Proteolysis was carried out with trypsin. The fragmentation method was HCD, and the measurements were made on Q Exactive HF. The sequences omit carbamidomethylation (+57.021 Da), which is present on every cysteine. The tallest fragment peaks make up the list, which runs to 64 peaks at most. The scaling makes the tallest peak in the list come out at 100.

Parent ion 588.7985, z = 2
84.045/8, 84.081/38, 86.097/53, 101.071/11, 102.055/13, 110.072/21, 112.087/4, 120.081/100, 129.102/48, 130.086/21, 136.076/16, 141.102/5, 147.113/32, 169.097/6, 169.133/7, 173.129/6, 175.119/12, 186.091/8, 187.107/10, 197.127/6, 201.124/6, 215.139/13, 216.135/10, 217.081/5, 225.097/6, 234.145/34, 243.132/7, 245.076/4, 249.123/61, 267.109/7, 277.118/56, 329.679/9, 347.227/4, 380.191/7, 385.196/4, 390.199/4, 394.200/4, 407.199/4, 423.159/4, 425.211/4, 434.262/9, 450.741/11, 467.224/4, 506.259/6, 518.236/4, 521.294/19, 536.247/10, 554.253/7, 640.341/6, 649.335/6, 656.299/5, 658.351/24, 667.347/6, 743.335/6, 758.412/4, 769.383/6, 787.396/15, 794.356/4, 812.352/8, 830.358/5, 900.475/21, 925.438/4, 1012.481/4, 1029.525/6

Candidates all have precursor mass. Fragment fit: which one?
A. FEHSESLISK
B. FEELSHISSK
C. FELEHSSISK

C, which is FELEHSSISK.

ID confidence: 99%
Marked peaks:
- 147.113: y(1)
- 234.145: y(2)
- 347.227: y(3)
- 434.262: y(4)
- 521.294: y(5)
- 658.351: y(6)
- 329.679: y(6)^2
- 787.396: y(7)
- 394.200: y(7)^2
- 900.475: y(8)
- 450.741: y(8)^2
- 1029.525: y(9)
- 277.118: b(2)
- 390.199: b(3)
- 656.299: b(5)
- 743.335: b(6)
- 830.358: b(7)
- 129.102: y(1)-18
- 130.086: y(1)-17
- 216.135: y(2)-18
- 640.341: y(6)-18
- 769.383: y(7)-18
- 385.196: y(7)-18^2
- 506.259: y(9)-18^2
- 812.352: b(7)-18
- 925.438: b(8)-18
- 1012.481: b(9)-18
- 249.123: a(2)
- 173.129: int SI-28
- 201.124: int SI
- 215.139: int EL-28
- 225.097: int HS
- 243.132: int EL
- 267.109: int EH
- 380.191: int LEH
- 425.211: int HSSI
- 467.224: int LEHS
- 84.045: immonium E-18
- 84.081: immonium K-17
- 86.097: immonium L/I
- 102.055: immonium E
- 110.072: immonium H
- 120.081: immonium F